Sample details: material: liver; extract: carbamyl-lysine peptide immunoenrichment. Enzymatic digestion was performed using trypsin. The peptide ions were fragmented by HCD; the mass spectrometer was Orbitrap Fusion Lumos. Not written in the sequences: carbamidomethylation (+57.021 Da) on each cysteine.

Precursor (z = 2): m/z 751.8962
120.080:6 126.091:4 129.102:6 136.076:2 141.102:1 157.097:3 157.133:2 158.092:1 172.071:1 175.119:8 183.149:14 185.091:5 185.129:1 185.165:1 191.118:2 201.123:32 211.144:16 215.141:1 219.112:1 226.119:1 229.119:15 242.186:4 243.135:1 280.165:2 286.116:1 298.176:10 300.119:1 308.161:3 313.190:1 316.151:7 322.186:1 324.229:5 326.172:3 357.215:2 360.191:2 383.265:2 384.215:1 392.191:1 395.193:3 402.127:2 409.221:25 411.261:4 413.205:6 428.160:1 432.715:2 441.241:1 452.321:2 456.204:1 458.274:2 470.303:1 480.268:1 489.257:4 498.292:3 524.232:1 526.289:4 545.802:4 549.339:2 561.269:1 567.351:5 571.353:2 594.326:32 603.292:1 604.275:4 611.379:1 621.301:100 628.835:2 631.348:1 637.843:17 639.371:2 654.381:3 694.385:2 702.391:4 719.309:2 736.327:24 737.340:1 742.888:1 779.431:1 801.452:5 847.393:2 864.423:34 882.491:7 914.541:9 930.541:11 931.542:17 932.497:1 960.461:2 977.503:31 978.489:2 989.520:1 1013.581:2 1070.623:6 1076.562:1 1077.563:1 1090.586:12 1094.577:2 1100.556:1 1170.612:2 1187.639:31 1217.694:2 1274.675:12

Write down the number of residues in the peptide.
Length: 13 residues.

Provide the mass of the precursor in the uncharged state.
Using (m/z − 1.00728) × 2, the mass is 1501.778 Da.

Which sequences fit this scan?
DISPLLKDPDSFR
Match confidence: 99%

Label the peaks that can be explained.
* 621.301 = y5+
* 864.423 = y7+
* 201.123 = a2+
* 594.326 = y10++
* 1187.639 = y10+
* 977.503 = y8+
* 409.221 = y3+
* 736.327 = y6+
* 637.843 = y11++
* 211.144 = int(PL)
* 229.119 = b2+
* 183.149 = int(PL-CO)
* 1090.586 = y9+
* 1274.675 = y11+
* 298.176 = int(ISP)
* 175.119 = y1+
* 316.151 = b3+
* 882.491 = b8+
* 413.205 = b4+
* 120.080 = immonium F
* 567.351 = int(PLLKD)
* 324.229 = int(PLL)
* 185.091 = int(SP)
* 411.261 = int(ISPL)
* 526.289 = b5+
* 604.275 = y5-NH3+
* 545.802 = y9++
* 242.186 = int(LK)
* 489.257 = y8++
* 395.193 = b4-H2O+
* 157.097 = int(SP-CO)
* 498.292 = a5+
* 432.715 = y7++
* 280.165 = int(ISP-H2O)
* 452.321 = int(PLLK)
* 628.835 = y11-H2O++
* 694.385 = y12++
* 719.309 = y6-NH3+
* 357.215 = int(LKD)
* 639.371 = b6+
* 1094.577 = b10+
* 1170.612 = y10-NH3+
* 847.393 = y7-NH3+
* 1077.563 = b10-H2O+ 13C
* 603.292 = y5-H2O+
* 1076.562 = b10-H2O+
* 742.888 = precursor-H2O++
* 158.092 = y1-NH3+
* 322.186 = y2+
* 300.119 = int(PDS)
* 611.379 = a6+
* 392.191 = y3-NH3+

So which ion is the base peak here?
Identity of m/z 621.301: y5+ - the last 5 residues (PDSFR), charge 1+.

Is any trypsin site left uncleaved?
1; cleavage was missed after K7.

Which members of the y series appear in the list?
y1, y2, y3, y5, y6, y7, y8, y9, y10, y11 and y12.